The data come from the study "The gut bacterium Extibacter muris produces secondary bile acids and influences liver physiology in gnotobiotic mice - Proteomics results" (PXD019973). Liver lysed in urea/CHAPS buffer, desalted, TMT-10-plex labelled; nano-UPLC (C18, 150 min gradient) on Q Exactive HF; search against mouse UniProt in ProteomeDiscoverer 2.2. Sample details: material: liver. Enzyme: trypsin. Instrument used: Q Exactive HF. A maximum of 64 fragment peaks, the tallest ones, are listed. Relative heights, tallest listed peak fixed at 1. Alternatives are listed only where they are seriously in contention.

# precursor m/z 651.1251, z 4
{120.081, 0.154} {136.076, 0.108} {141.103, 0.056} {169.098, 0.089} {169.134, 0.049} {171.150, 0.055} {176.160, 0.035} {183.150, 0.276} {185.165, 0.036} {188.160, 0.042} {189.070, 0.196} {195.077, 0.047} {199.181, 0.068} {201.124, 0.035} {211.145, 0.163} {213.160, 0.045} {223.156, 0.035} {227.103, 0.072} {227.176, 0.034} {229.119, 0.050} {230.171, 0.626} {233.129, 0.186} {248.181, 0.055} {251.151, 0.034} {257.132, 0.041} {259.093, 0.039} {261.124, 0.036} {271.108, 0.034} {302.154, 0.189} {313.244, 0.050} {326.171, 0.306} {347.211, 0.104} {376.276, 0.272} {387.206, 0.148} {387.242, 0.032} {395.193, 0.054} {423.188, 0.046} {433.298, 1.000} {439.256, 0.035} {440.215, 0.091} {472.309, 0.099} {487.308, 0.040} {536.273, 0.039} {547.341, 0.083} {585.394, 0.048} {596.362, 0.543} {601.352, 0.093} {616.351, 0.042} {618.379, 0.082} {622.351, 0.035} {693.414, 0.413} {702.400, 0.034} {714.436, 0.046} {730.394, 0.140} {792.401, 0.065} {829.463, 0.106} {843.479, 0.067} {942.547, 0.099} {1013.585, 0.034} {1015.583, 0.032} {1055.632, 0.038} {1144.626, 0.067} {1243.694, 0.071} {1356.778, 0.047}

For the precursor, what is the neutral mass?
Multiplying (m/z − 1.00728) by 4 gives a neutral mass of 2600.471 Da.

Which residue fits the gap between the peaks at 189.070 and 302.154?
The observed gap, 113.084, agrees with the residue mass of leucine or isoleucine (L/I), 113.084.

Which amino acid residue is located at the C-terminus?
It is lysine (K).

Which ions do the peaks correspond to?
136.076 imm. Y, 183.150 internal LP-28, 185.165 internal VL-28, 189.070 b(2), 199.181 internal LI-28, 201.124 internal EV-28, 211.145 internal LP, 213.160 internal VL, 227.176 internal LI, 229.119 internal EV, 230.171 whole tag, 233.129 internal PY-28, 259.093 internal EE, 261.124 internal PY, 302.154 b(3), 326.171 internal PLD, 347.211 y(4)^2, 376.276 y(1), 433.298 y(2), 439.256 internal LPLD, 440.215 internal PLDN, 472.309 internal NK[+229.1629], 487.308 internal K[+229.1629]E, 585.394 internal INK[+229.1629], 596.362 y(3), 601.352 internal NK[+229.1629]E, 616.351 internal K[+229.1629]EE, 622.351 b(9)^2, 693.414 y(4), 714.436 internal INK[+229.1629]E, 730.394 internal NK[+229.1629]EE, 1015.583 b(7), 1144.626 b(8), 1243.694 b(9), 1356.778 b(10)

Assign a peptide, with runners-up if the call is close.
MGLINK[+229.1629]EEVLLPLDNPYGK[+229.1629]
Confidence: high

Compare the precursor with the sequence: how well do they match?
Calculated m/z 651.1236 implies an error of +2.3 ppm.